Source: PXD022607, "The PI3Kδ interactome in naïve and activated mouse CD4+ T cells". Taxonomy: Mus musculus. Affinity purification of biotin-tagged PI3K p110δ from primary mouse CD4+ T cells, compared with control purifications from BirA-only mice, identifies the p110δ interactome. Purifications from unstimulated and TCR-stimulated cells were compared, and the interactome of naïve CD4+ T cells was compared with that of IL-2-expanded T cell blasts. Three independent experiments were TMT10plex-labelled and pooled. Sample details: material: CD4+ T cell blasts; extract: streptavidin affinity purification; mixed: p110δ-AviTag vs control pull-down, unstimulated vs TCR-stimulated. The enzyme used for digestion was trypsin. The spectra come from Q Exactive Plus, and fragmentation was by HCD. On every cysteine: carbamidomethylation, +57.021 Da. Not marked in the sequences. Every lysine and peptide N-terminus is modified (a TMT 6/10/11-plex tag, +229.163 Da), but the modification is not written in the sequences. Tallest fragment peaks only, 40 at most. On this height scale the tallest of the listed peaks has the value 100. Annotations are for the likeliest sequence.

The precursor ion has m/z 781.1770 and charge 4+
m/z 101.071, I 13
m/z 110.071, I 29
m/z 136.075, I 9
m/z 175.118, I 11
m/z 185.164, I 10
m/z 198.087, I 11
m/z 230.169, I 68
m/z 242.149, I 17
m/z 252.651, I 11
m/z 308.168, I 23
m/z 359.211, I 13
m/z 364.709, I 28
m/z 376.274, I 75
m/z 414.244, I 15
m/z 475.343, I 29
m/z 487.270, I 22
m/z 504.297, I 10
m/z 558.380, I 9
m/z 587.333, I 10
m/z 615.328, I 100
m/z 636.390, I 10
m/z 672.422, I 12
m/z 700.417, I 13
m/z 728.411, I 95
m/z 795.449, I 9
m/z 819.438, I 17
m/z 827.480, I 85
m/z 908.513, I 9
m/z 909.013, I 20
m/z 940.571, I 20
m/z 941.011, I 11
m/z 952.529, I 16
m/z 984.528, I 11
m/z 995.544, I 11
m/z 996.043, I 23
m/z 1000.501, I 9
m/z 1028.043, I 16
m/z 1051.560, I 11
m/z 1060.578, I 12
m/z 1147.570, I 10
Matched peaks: b3 at 615.328, b4 at 728.411, b5 at 827.480, y1 at 376.274, cleaved tag at 230.169, y2 at 475.343, b2 at 487.270, b6 at 940.571, internal QI at 242.149, b1 at 359.211, imm. Q at 101.071, a4 at 700.417, y4-CH4SO at 672.422, a3 at 587.333, y3-CH4SO at 558.380
Peptide: EQQIVIQSSGGLSKDDIENM[+15.9949]VK
Conf.: 90%
Other contenders: nothing close
PTMs: oxidation on M20; Intensity explained: 62%; From protein: Stress-70 protein, mitochondrial (Hspa9, P38647); Location: 542-563; Species: Mus musculus; Neutral mass: 3120.679 Da; Residues whose order the peaks leave open: Q7-M20